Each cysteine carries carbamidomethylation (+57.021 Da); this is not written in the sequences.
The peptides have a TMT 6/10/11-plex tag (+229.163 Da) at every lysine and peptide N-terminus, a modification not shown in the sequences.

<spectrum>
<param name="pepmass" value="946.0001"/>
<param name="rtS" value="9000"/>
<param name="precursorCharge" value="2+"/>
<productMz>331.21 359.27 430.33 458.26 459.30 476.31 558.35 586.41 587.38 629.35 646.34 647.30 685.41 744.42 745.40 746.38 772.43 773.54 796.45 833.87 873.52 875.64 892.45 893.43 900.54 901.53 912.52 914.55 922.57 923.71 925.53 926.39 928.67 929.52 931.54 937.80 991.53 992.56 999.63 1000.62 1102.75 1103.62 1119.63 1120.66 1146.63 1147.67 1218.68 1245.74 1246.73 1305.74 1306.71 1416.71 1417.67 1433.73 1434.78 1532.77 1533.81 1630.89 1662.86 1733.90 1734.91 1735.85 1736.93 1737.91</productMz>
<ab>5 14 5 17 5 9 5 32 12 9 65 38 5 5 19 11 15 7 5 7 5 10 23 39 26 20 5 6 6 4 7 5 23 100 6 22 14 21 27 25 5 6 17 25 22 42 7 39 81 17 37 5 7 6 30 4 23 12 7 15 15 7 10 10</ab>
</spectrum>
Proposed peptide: EVQWQVFVPSAESR
ID confidence: 99%
Modified residues: only the fixed ones; Monoisotopic mass: 1889.9839 Da; Precursor error: +0.9 ppm; Intensity explained: 40%; Cleavages seen: 8 of 13; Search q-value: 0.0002
Peak labels:
- 646.34: y_6
- 1245.74: b_8
- 586.41: b_3
- 999.63: b_6
- 900.54: b_5
- 892.45: y_8
- 937.80: p-NH3++
- 1146.63: b_7
- 745.40: y_7
- 458.26: b_2
- 1119.63: y_10
- 1305.74: y_11
- 772.43: b_4
- 359.27: b_1
- 991.53: y_9
- 587.38: b_3 isotope
- 746.38: y_7 isotope
- 629.35: y_6-NH3
- 773.54: b_4 isotope
- 1433.73: y_12
- 1102.75: y_10-NH3
- 430.33: a_2
- 558.35: a_3
- 744.42: a_4
- 331.21: a_1
- 459.30: b_2 isotope
- 1416.71: y_12-NH3
- 1532.77: y_13

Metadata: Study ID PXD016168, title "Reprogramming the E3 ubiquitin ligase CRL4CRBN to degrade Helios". Sample origin: Homo sapiens. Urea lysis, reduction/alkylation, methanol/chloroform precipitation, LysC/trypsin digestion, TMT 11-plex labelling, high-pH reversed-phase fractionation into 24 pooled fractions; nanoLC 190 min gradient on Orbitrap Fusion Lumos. Experimental condition: run type: fraction series; strain: Jurkat; material: cells; health: T-cell acute lymphoblastic leukemia cell line; time: 4 hours; tmt channels: vehicle (DMSO) x3, ALV1 1 µM, ALV2 1 µM; fraction: 15. Digested with trypsin. Instrument: Orbitrap Fusion Lumos (fragmentation by CID). Low-resolution MS/MS; allow 0.5 m/z on fragment masses.